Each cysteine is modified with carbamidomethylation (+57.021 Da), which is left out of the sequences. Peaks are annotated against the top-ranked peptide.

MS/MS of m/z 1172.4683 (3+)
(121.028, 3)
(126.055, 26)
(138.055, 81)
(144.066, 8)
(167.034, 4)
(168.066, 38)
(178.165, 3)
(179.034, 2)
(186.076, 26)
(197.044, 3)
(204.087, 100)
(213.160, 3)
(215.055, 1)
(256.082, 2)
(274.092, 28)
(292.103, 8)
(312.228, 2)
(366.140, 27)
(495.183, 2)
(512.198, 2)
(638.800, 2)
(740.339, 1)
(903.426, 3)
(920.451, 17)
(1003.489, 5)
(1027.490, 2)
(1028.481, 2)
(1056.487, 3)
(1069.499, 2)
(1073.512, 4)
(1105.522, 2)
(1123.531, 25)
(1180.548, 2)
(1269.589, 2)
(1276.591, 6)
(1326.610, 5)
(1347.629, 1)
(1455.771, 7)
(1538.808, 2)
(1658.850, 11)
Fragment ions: -
Hits: none found

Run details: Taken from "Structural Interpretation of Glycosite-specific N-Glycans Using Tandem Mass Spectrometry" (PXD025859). The sample: organism: Mus musculus; material: brain; treatment: untreated; extract: C18 desalting, MAX then HILIC glycopeptide enrichment. Digestion of the proteins employed trypsin. Data were collected with HCD fragmentation on Orbitrap Fusion Lumos.